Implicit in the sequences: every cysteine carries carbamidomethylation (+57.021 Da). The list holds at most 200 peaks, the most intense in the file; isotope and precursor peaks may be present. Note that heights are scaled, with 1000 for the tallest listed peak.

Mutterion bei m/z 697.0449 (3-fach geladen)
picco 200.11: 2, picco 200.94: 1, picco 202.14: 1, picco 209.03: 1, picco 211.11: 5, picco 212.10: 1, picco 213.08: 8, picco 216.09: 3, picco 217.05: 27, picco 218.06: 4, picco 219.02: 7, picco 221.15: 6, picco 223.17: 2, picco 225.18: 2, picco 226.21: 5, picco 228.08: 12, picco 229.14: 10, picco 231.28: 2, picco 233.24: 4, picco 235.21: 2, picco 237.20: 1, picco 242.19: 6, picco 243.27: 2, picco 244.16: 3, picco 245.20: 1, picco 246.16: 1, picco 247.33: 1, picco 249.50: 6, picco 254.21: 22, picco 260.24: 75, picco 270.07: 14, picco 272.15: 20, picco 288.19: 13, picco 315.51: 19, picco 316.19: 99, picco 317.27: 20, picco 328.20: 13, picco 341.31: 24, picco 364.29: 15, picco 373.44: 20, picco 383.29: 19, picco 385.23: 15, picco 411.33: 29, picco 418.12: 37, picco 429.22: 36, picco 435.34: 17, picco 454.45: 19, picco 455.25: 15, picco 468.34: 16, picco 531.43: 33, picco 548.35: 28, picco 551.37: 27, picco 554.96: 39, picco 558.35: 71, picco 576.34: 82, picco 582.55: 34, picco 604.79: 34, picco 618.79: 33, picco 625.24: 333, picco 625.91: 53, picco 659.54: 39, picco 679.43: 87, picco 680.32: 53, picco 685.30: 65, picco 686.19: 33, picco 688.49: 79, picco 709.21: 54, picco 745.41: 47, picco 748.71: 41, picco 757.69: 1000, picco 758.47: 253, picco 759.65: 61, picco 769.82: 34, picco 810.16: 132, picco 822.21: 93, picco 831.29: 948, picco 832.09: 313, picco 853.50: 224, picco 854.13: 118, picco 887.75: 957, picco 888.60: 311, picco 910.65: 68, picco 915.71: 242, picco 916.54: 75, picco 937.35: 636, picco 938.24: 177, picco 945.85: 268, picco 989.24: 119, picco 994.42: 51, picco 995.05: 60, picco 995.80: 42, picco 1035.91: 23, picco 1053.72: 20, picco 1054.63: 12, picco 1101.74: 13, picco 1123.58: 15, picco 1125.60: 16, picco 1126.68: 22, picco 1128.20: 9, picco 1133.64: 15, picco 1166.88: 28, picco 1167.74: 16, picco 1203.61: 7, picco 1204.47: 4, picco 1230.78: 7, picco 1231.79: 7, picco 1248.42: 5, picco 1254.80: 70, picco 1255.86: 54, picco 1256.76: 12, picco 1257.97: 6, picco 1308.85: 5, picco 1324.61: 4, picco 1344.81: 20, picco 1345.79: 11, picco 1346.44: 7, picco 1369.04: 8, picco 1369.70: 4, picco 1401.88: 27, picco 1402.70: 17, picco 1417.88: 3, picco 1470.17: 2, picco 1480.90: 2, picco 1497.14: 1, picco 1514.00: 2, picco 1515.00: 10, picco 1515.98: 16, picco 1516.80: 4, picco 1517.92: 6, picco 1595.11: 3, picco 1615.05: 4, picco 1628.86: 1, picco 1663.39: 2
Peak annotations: y2 +LK 260.24 | y6 745.41 | y9++ +KLD 551.37 | y11++ +WE 709.21 | y12++ +P 757.69 | y13++ +F 831.29 | y14++ +L 887.75 | y15++ +V 937.35 | y15+++ 625.24 | y16++ +D 994.42 | b2 +TD 217.05 | b3 +V 316.19 | b4 +L 429.22 | b5 +F 576.34 | b11 1344.81 | b15++ 915.71 | y13-H2O++ 822.21 | b5-H2O 558.35 | b11 isotope 1345.79
Match: TDVLFPWEKLDKVEELK
How sure: 99%
Modified residues: none
Theoretical neutral mass: 2088.1143 Da
Matched intensity: 56%
Bond coverage: 9 of 16
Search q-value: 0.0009
Species: Staphylococcus aureus
Measured neutral mass: 2088.113 Da

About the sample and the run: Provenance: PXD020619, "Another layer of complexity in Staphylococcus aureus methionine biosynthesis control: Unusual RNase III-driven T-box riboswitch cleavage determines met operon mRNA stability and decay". Derived from Staphylococcus aureus subsp. aureus str. Newman. Sample conditions: strain: Newman; material: cells; medium: chemically defined medium without methionine; treatment: methionine addition after methionine deprivation; dose: 10 mM methionine. The sample was digested using trypsin. MS2 resolution: low (0.5 m/z tolerance).